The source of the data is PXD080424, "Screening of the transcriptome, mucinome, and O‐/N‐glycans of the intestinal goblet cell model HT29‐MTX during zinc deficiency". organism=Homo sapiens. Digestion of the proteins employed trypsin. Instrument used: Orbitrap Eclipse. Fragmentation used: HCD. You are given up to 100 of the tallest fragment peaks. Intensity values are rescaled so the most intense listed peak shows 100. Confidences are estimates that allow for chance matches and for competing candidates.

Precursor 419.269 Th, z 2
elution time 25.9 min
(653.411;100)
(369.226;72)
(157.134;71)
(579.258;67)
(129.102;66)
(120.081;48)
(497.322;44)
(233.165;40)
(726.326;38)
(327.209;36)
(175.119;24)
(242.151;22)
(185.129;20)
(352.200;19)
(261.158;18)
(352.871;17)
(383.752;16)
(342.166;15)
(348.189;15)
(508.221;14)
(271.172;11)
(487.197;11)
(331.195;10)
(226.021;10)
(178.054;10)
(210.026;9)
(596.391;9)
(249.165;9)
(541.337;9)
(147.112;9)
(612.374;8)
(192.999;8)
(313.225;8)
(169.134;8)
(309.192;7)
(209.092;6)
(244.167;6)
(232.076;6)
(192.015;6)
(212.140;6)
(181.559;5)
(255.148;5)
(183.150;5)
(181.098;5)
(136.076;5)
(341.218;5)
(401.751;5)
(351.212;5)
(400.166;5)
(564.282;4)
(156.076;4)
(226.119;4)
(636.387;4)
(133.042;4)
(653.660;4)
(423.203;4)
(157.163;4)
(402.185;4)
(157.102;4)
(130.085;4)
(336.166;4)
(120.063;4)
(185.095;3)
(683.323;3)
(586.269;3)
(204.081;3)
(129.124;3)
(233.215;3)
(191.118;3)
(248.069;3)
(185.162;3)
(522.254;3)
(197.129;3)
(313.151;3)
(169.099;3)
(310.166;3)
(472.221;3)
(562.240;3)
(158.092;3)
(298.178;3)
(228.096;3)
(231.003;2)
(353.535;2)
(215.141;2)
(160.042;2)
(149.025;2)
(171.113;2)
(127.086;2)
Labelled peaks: y1 +R at 175.12, y3 +PP at 369.23, y4 +K at 497.32, y4++ at 249.17, y5 +V at 596.39, y6 +G at 653.41, y6++ at 327.21, y7++ +I at 383.75, b2 +AI at 185.13, b3 +G at 242.15, b4 +V at 341.22, y1-NH3 at 158.09, y2-NH3 at 255.15, y3-NH3 at 352.20, y6-NH3 at 636.39, a2 at 157.13, a4 at 313.23, internal IG at 171.11
Top hit: AIGVKPPR
ID confidence: 99%
Calculated monoisotopic mass: 836.5232 Da | Share of listed intensity explained: 43% | Bond coverage: 6 of 7 | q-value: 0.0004 | Precursor neutral mass: 836.523 Da | Order not shown by the fragments: none